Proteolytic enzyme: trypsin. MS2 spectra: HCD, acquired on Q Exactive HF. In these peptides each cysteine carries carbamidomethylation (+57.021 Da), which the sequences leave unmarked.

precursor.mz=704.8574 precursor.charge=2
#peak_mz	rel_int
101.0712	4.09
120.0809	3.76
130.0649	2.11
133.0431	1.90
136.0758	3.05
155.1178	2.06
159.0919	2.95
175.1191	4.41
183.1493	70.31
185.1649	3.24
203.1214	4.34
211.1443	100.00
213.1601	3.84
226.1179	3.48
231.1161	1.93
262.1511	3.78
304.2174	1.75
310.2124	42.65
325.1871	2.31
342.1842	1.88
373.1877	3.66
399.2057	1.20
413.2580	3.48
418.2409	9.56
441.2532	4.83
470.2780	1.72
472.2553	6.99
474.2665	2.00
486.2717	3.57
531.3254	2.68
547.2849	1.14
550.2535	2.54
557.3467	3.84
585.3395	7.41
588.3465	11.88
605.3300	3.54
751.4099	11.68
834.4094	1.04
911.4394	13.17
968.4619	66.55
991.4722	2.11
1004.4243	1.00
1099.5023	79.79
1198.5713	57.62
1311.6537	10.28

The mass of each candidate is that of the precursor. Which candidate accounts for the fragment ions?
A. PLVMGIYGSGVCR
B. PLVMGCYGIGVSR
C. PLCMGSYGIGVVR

Answer: B (PLVMGCYGIGVSR).

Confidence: near certain
Matched peaks:
y1 175.1191
y2 262.1511
y4 418.2409
y5 531.3254
y6 588.3465
y7 751.4099
y8 911.4394
y9 968.4619
y10 1099.5023
y10²⁺ 550.2535
y11 1198.5713
y12 1311.6537
b2 211.1443
b3 310.2124
b4 441.2532
b9 991.4722
a2 183.1493
a4 413.2580
internal-LV-CO 185.1649
internal-VM-CO 203.1214
internal-LV 213.1601
internal-VM 231.1161
Imm-C(cam) 133.0431
Imm-Y 136.0758